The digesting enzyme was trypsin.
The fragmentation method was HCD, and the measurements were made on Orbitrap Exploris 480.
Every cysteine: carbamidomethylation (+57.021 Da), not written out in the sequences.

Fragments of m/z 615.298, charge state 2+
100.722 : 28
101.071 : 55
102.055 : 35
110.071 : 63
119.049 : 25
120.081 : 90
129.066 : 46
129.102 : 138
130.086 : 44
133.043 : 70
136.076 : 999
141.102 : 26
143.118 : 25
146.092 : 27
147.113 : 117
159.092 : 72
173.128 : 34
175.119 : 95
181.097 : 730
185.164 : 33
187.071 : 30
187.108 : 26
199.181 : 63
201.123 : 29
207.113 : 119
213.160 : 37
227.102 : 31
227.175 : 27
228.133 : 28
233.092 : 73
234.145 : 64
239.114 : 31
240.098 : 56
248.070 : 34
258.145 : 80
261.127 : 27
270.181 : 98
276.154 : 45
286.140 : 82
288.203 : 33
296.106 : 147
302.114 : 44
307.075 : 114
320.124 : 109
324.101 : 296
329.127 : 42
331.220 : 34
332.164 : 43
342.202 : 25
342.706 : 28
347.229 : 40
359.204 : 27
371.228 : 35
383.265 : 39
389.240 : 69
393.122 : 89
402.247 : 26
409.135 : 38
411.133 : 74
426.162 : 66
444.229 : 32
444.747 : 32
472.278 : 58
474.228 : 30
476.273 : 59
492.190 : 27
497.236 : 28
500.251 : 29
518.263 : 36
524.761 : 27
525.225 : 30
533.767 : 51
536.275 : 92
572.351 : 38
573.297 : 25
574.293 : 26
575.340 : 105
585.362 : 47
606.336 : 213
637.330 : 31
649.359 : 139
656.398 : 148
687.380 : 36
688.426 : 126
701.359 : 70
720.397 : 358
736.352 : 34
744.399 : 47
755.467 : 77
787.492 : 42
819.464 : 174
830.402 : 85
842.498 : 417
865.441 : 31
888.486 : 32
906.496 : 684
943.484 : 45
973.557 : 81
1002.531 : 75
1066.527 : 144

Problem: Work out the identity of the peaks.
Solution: 147.113 (y1 +K); 276.154 (y2 +E); 389.240 (y3 +L); 536.275 (y4 +M[Oxidation]); 649.359 (y5 +L); 720.397 (y6 +A); 819.464 (y7 +V); 906.496 (y8 +S); 1066.527 (y9 +C); 533.767 (y9^2); 324.101 (b2 +YC); 411.133 (b3 +S); 129.102 (y1-H2O); 130.086 (y1-NH3); 258.145 (y2-H2O); 371.228 (y3-H2O); 472.278 (y4-CH4SO); 518.263 (y4-H2O); 585.362 (y5-CH4SO); 656.398 (y6-CH4SO); 755.467 (y7-CH4SO); 842.498 (y8-CH4SO); 888.486 (y8-H2O); 444.747 (y8-H2O^2); 1002.531 (y9-CH4SO); 524.761 (y9-H2O^2); 393.122 (b3-H2O); 492.190 (b4-H2O); 296.106 (a2); 187.108 (int(SV)); 248.070 (int(CS)); 261.127 (int(LM[Oxidation])); 332.164 (int(ALM[Oxidation])); 102.055 (imm(E)); 133.043 (imm(C(cam))); 136.076 (imm(Y))

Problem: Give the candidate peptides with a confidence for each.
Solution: YCSVALM[Oxidation]LEK
Assignment confidence: 0.99
Competing matches: nothing close

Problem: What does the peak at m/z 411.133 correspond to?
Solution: At m/z 411.133 the ion is b3, which denotes the first 3 residues (YCS), charge 1+.

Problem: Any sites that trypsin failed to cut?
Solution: None.

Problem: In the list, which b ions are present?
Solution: b2 and b3.

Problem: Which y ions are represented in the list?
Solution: y1, y2, y3, y4, y5, y6, y7, y8 and y9.